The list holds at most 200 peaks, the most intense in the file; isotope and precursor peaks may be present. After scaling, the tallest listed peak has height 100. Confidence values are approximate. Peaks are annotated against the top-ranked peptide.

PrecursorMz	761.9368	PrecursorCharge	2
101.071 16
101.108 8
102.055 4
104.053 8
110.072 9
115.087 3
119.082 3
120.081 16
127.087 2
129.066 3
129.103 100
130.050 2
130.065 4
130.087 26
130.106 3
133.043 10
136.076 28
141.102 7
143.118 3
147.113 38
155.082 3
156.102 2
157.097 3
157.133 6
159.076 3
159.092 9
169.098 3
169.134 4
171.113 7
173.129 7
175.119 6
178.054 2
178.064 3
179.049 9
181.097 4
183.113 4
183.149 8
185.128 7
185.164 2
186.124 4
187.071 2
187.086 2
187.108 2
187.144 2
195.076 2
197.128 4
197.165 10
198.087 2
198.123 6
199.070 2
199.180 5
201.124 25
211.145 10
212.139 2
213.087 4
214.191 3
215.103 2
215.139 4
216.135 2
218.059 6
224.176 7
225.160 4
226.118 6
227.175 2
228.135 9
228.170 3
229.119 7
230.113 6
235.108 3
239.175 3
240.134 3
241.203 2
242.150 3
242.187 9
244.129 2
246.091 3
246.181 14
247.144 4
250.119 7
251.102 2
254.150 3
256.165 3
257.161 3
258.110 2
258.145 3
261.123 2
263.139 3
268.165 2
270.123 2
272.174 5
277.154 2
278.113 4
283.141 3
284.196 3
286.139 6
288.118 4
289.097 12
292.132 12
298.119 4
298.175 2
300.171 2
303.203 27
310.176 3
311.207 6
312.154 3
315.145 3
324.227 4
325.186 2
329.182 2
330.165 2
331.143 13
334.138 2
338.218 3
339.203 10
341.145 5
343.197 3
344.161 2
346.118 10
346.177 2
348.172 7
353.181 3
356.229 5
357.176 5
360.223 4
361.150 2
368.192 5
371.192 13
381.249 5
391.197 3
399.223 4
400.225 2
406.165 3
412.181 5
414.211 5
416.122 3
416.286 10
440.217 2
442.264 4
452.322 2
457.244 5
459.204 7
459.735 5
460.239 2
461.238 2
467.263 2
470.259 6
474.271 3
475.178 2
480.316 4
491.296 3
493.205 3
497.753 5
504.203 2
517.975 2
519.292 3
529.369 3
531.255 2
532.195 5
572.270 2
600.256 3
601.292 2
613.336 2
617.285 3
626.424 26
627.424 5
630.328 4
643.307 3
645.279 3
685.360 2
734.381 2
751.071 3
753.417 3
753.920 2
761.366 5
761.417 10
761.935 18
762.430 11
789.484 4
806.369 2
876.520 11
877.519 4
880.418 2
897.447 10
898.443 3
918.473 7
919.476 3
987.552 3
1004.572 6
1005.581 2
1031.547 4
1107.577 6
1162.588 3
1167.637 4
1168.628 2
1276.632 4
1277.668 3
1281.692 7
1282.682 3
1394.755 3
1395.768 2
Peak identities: 147.113 [y1], 246.181 [y2], 303.203 [y3], 416.286 [y4], 529.369 [y5], 626.424 [y6], 789.484 [y7], 876.520 [y8], 1004.572 [y9], 1167.637 [y10], 1281.692 [y11], 1394.755 [y12], 242.187 [b2], 356.229 [b3], 519.292 [b4], 734.381 [b6], 897.447 [b7], 497.753 [b8^2], 1107.577 [b9], 129.103 [y1-H2O], 130.087 [y1-NH3], 228.170 [y2-H2O], 987.552 [y9-NH3], 224.176 [b2-H2O], 225.160 [b2-NH3], 338.218 [b3-H2O], 339.203 [b3-NH3], 630.328 [b5-NH3], 880.418 [b7-NH3], 440.217 [b7-H2O^2], 101.108 [a1], 214.191 [a2], 491.296 [a4], 753.417 [parent-NH3^2], 761.935 [parent^2], 284.196 [internal LLG], 324.227 [internal PLL], 381.249 [internal PLLG], 391.197 [internal LNY], 461.238 [internal SYPL], 480.316 [internal PLLGV], 493.205 [internal NYQS], 101.071 [imm Q], 136.076 [imm Y], 627.424 [y6 13C], 753.920 [parent-NH3^2 13C], 762.430 [parent^2 13C], 877.519 [y8 13C], 898.443 [b7 13C], 1005.581 [y9 13C], 1395.768 [y12 13C]
Interpretation: KLNYQSYPLLGVK
Conf.: firm
Alternatives: none
Modifications: none; Chemical formula: C72H115N17O19; Calculated monoisotopic mass: 1521.8555 Da; Matched intensity: 43%; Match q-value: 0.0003; Observed mass: 1521.859 Da

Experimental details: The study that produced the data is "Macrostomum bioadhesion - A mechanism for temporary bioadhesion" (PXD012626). Sampled organism(s): Macrostomum lignano. Footprint, tail tissue or PNA pull-down proteins reduced (DTT), alkylated (iodoacetamide), digested with trypsin, chymotrypsin, V8, LysC or LysN, ZipTip C18 cleanup; nano-HPLC C18 column coupled to Q Exactive. Recorded for this sample: strain: DV1. Peptides were produced with trypsin as the protease. Fragmentation by HCD; spectra measured on Q Exactive.